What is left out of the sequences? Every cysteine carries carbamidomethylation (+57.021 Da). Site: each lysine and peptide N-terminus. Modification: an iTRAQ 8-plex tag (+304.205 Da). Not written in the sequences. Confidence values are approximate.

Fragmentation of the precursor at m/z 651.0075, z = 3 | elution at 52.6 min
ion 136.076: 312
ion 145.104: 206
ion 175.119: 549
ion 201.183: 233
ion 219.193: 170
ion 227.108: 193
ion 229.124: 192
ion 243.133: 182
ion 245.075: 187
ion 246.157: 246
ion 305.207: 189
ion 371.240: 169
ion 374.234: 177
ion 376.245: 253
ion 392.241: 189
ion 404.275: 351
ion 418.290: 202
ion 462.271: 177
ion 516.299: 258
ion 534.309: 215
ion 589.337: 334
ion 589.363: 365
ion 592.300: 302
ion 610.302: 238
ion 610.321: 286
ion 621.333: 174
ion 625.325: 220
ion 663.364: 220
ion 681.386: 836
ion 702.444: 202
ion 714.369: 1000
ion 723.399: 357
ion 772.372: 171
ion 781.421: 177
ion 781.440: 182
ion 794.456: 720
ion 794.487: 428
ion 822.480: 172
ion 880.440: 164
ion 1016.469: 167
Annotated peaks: immonium Y = 136.076; y1 = 175.119; b1 = 392.241; y4 = 462.271; b3-H2O = 592.300; b3 = 610.321; y5 = 625.325; b4 = 723.399; b5 = 822.480; y8 = 1016.469
Candidates:
#1 SMSLVLDEFYSSLR	almost certain
Monoisotopic mass: 1950.0075 Da
Mass error: -3.5 ppm
Matched intensity: 24%
Stretches of unproven order: M2-S3, D7-F9, S11-L13
Likely interfering peptide: VANLEQLMQLEFGR, charge 3, m/z 651.35; its peaks: b3 = 589.363; y5 = 621.333; b4 = 702.444; y7 = 880.440

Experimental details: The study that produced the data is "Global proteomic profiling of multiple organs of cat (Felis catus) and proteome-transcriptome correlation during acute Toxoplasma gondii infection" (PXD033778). The sample was prepared from Felis catus. Sample details: time: 7 days post-infection. Proteins were proteolysed with trypsin. MS used: TripleTOF 5600.